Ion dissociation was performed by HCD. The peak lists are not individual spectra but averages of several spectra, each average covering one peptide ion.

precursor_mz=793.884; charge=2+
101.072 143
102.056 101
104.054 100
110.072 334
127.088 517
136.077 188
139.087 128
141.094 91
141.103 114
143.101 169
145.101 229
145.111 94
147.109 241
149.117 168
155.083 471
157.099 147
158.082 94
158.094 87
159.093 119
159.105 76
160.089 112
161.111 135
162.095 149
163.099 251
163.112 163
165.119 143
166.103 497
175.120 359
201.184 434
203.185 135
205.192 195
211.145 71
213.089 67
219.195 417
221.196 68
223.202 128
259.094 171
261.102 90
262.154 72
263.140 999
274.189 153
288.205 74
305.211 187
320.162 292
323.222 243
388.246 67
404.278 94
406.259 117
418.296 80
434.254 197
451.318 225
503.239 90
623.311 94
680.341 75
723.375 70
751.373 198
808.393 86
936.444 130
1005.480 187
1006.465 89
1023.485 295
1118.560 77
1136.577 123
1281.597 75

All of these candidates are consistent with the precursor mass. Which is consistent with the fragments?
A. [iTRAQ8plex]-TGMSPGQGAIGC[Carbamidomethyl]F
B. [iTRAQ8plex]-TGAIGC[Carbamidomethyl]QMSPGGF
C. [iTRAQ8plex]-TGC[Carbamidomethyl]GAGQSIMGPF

Best fit: C
Ion types: b and y; matched: 1 for A, 1 for B and 10 for C.

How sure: very high
Peak identities:
mz,ion
101.072,Imm-Q
104.054,Imm-M
263.140,y2
305.211,tag ion
320.162,y3
406.259,b1
623.311,b3
680.341,b4
723.375,a5
751.373,b5
808.393,b6
936.444,b7
1005.480,b8-H2O
1006.465,b8-NH3
1023.485,b8
1118.560,b9-H2O
1136.577,b9